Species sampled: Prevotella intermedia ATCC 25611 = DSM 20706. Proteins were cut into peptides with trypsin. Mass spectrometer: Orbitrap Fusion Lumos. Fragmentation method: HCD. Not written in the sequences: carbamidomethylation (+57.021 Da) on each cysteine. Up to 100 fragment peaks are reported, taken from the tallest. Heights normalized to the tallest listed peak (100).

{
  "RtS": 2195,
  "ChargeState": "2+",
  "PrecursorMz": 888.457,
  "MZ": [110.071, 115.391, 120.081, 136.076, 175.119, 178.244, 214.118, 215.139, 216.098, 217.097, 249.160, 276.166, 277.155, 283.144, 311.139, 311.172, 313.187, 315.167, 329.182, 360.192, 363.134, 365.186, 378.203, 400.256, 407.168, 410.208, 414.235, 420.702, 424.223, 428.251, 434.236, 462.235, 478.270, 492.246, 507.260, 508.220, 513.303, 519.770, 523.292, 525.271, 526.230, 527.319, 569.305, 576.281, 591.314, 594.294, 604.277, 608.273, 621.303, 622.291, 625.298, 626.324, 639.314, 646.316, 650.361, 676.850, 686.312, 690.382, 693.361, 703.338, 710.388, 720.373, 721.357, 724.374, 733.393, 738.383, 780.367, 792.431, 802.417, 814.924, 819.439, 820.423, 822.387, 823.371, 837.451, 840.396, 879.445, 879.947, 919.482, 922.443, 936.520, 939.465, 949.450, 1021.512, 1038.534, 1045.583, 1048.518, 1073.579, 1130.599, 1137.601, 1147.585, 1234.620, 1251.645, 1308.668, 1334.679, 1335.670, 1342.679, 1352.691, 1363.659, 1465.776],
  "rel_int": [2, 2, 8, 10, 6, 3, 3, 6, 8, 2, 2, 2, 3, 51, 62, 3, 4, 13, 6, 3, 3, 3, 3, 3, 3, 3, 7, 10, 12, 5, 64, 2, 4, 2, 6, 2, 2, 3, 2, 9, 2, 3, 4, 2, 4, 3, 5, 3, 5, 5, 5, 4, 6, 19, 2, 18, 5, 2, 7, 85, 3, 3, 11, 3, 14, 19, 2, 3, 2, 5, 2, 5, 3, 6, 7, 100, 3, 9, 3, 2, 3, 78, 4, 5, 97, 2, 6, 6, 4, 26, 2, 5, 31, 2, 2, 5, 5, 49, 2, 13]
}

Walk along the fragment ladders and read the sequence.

The neutral mass of the precursor (m/z 888.457, 2+) is 1774.899 Da.

y ladder from the C-terminus, baseline water + proton = 19.018:
y1 175.119: +156.101 = R
y2 276.166: +101.047 = T
y4 434.236: +158.070 = maybe A + S, or G + T; order not shown
y6 646.316: +212.080 = maybe D + P; order not shown
y7 703.338: +57.022 = G
y8 840.396: +137.058 = H
y9 939.465: +99.069 = V
y10 1038.534: +99.069 = V
y11 1137.601: +99.067 = V
y12 1251.645: +114.044 = N
y13 1352.691: +101.046 = T
y14 1465.776: +113.085 = L/I
Intact peptide (MH+) less the final y ion: 310.13 = maybe F + Y; order not shown

The b-ion series, read from the N-terminus, with a start of 1.007 (one proton):
b2 311.139: +310.132 = maybe F + Y; order not shown
b3 424.223: +113.084 = L/I
b4 525.271: +101.048 = T
b5 639.314: +114.043 = N
b6 738.383: +99.069 = V
b7 837.451: +99.068 = V
b8 936.520: +99.069 = V
b9 1073.579: +137.059 = H
b10 1130.599: +57.020 = G
b12 1342.679: +212.080 = maybe D + P; order not shown

The steps fix [gap 310.132]LTNVVVHG[gap 212.080][gap 158.070]TR, where a mass stands for residues that they leave open. Any L could be I.

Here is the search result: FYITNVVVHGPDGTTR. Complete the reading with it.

310.132 = FY (calculated 310.132)
212.080 = PD (calculated 212.080)
158.070 = GT (calculated 158.069)
The whole peptide comes to 1774.900 Da, against 1774.899 measured.

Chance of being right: 99%
Labelled peaks: y1 +R at 175.119; y2 +T at 276.166; y4 +GT at 434.236; y6 +PD at 646.316; y7 +G at 703.338; y8 +H at 840.396; y8(2+) at 420.702; y9 +V at 939.465; y10 +V at 1038.534; y10(2+) at 519.770; y11 +V at 1137.601; y11(2+) at 569.305; y12 +N at 1251.645; y12(2+) at 626.324; y13 +T at 1352.691; y13(2+) at 676.850; y14 +I at 1465.776; y14(2+) at 733.393; y15(2+) +Y at 814.924; b2 +FY at 311.139; b3 +I at 424.223; b4 +T at 525.271; b5 +N at 639.314; b6 +V at 738.383; b7 +V at 837.451; b8 +V at 936.520; b9 +H at 1073.579; b10 +G at 1130.599; b12 +PD at 1342.679; y3-17 at 360.192; y7-17 at 686.312; y8-18 at 822.387; y8-17 at 823.371; y9-17 at 922.443; y10-17 at 1021.512; y12-17 at 1234.620; y13-18 at 1334.679; y13-17 at 1335.670; b4-18 at 507.260; b5-18 at 621.303; b5-17 at 622.291; b6-18 at 720.373; b6-17 at 721.357; b7-18 at 819.439; b7-17 at 820.423; a2 at 283.144; a6 at 710.388; a9 at 1045.583; p-18(2+) at 879.445; p-17(2+) at 879.947; int(NV) at 214.118; int(IT) at 215.139; int(TN) at 216.098; int(YI-28) at 249.160; int(YI) at 277.155; int(ITN-18) at 311.172; int(NVV) at 313.187; int(TNV) at 315.167; int(ITN) at 329.182; int(YIT) at 378.203; int(HGPD) at 407.168; int(TNVV) at 414.235; int(ITNV) at 428.251; int(YITN) at 492.246; Imm-H at 110.071; Imm-F at 120.081; Imm-Y at 136.076